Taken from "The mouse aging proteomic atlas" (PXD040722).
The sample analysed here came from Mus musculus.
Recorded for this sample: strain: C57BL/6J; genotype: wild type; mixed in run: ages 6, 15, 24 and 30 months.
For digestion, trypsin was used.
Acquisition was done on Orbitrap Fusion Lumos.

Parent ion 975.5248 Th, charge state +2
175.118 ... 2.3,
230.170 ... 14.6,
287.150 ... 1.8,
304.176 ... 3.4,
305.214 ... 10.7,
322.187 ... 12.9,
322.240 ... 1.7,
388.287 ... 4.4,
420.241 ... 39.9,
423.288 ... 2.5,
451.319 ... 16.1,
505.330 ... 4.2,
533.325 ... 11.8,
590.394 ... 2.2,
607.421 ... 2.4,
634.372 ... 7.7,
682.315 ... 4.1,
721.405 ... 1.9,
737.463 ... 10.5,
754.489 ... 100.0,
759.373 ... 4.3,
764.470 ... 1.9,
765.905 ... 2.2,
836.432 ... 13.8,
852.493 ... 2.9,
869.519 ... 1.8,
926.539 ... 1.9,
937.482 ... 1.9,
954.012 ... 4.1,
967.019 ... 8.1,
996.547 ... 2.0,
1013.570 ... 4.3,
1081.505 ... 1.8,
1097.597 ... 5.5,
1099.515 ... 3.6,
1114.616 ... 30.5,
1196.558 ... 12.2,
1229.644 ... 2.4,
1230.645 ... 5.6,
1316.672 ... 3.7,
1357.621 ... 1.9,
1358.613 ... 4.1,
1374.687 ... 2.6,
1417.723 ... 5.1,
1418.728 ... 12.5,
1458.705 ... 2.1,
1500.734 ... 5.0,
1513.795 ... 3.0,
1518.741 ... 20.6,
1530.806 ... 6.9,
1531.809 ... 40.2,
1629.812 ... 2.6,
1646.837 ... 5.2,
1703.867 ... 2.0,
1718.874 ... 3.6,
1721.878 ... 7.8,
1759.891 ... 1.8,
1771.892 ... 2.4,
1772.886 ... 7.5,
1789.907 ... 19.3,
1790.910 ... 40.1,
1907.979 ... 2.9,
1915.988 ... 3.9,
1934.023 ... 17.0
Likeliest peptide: (tmtpro)-DITSDTSGDFRK(tmtpro)
Reliability: 0.99
Monoisotopic mass: 1949.0351 Da; Error: -0.0 ppm; Protein's organism: Mus musculus; Measured neutral mass: 1949.035 Da; Stretches of unproven order: none
Labelled peaks: {"304.176": "int FR", "305.214": "intact tag", "420.241": "b1", "451.319": "y1", "505.330": "a2", "533.325": "b2", "590.394": "y2-NH3", "607.421": "y2", "634.372": "b3", "721.405": "b4", "737.463": "y3-NH3", "754.489": "y3", "765.905": "y11++", "836.432": "b5", "852.493": "y4-NH3", "869.519": "y4", "926.539": "y5", "937.482": "b6", "967.019": "precursor-NH3++", "996.547": "y6-NH3", "1013.570": "y6", "1097.597": "y7-NH3", "1114.616": "y7", "1196.558": "b9", "1229.644": "y8", "1316.672": "y9", "1417.723": "y10", "1530.806": "y11"}